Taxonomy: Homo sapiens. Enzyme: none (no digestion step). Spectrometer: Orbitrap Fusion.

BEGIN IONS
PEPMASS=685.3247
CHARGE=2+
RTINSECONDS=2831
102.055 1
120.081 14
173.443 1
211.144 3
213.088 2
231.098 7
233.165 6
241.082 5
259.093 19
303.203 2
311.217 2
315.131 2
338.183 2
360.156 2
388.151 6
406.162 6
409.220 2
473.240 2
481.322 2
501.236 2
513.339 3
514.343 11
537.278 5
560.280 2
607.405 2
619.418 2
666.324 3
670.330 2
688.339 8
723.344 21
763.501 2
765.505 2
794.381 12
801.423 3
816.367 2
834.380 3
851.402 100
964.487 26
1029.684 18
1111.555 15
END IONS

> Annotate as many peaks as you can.
| m/z | ion |
|---|---|
| 102.055 | a1 |
| 120.081 | immonium F |
| 231.098 | a2 |
| 241.082 | b2-H2O |
| 259.093 | b2 |
| 315.131 | internal-GEQ |
| 338.183 | y2 |
| 388.151 | b3-H2O |
| 406.162 | b3 |
| 409.220 | y3 |
| 501.236 | b4-H2O |
| 537.278 | y4 |
| 666.324 | y5 |
| 723.344 | y6 |
| 794.381 | y7 |
| 834.380 | y8-NH3 |
| 851.402 | y8 |
| 964.487 | y9 |
| 1111.555 | y10 |

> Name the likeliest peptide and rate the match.
EEFIGAGEQARY
Chance of being right: 0.99
Lower-ranked matches: none

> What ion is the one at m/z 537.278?
What appears at m/z 537.278 is y4, namely the last 4 residues (QARY), charge 1+.

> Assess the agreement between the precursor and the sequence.
Error in ppm: +2.8 (calculated m/z 685.3228).